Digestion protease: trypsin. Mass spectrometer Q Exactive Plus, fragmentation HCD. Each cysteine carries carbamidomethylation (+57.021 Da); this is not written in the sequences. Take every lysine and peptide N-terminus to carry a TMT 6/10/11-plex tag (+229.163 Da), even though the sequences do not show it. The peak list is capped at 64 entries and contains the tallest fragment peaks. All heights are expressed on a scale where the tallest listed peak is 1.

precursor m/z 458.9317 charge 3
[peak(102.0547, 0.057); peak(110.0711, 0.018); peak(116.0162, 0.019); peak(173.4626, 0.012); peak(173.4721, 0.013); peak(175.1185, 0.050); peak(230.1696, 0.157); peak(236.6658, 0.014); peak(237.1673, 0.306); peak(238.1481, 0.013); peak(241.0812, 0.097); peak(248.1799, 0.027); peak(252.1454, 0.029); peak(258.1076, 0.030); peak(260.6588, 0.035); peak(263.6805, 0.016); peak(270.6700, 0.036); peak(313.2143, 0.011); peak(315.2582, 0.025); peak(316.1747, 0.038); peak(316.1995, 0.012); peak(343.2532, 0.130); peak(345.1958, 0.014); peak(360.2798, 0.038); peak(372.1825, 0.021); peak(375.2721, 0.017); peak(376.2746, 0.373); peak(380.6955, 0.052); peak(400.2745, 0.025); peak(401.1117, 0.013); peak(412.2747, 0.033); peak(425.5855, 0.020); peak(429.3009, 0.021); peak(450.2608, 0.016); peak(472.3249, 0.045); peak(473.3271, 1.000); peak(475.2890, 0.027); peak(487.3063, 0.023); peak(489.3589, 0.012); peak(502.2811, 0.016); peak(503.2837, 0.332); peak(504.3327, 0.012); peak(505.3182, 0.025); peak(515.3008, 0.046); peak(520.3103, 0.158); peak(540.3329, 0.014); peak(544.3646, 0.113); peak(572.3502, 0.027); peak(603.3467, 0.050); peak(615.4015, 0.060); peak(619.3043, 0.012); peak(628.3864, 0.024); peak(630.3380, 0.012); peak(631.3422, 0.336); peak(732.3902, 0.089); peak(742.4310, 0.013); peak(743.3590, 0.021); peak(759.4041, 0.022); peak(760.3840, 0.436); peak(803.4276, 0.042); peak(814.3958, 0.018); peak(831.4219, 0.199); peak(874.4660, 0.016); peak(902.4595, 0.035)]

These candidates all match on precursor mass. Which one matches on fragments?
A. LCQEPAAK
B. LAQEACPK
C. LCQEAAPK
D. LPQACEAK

It is C, LCQEAAPK. Matched b and y ions: 6 for A, 6 for B, 11 for C and 2 for D.

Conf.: 0.99
Identified fragments: 473.3271 = y2, 760.3840 = b4, 376.2746 = y1, 631.3422 = b3, 503.2837 = b2, 237.1673 = y2 2+, 831.4219 = b5, 230.1696 = cleaved tag, 343.2532 = b1, 544.3646 = y3, 732.3902 = a4, 615.4015 = y4, 102.0547 = E immonium, 603.3467 = a3, 803.4276 = a5, 902.4595 = b6, 258.1076 = int. QE, 475.2890 = a2, 315.2582 = a1, 743.3590 = b4-NH3, 814.3958 = b5-NH3, 874.4660 = a6